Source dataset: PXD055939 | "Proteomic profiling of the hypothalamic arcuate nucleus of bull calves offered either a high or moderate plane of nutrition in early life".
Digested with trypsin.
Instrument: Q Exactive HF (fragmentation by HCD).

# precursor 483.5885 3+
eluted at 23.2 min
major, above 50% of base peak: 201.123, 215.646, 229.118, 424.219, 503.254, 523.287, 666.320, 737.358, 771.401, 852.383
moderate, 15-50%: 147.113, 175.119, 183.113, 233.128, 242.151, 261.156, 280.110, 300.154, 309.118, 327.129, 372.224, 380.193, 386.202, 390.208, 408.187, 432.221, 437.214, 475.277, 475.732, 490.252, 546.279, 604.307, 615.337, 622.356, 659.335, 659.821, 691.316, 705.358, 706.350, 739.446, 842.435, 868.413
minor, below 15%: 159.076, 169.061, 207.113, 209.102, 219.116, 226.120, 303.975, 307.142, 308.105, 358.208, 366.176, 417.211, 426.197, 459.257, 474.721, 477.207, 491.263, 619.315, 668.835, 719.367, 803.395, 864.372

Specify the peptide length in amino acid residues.
A total of 14 residues.

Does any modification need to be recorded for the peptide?
None.

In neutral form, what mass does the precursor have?
Applying (m/z − 1.00728) × 3 yields 1447.744 Da.

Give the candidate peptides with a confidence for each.
LQVEHAPQSSPGAK
P(correct): 0.99

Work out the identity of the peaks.
147.11 → y1
372.22 → y4
459.26 → y5
771.40 → y8
386.20 → y8²⁺
842.44 → y9
490.25 → y10²⁺
604.31 → y12²⁺
242.15 → b2
201.12 → y2-NH3
659.34 → y13-H2O²⁺
659.82 → y13-NH3²⁺
226.12 → int. PGA
366.18 → int. VEH
437.21 → int. VEHA
Probably co-isolated: EGGTVVYGGK (2+, m/z 483.75): y3 261.16, y4 424.22, y5 523.29, y6 622.36